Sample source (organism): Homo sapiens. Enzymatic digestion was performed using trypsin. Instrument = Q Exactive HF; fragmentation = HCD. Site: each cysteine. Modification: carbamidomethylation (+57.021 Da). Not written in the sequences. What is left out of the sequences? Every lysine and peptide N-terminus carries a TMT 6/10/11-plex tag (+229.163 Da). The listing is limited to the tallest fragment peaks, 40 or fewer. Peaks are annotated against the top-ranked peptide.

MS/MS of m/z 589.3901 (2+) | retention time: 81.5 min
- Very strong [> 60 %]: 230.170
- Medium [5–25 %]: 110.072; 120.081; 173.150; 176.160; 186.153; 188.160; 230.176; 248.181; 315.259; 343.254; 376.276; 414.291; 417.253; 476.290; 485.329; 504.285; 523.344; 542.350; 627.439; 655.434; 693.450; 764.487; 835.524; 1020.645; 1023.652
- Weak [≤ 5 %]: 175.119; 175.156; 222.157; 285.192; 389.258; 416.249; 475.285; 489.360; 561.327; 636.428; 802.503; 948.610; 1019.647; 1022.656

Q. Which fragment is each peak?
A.
376.276,y1
523.344,y2
636.428,y3
693.450,y4
764.487,y5
835.524,y6
343.254,b1
414.291,b2
485.329,b3
542.350,b4
655.434,b5
802.503,b6
315.259,a1
627.439,a5
120.081,F immonium
230.170,whole tag

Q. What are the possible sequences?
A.
1. IAAGIFK | confident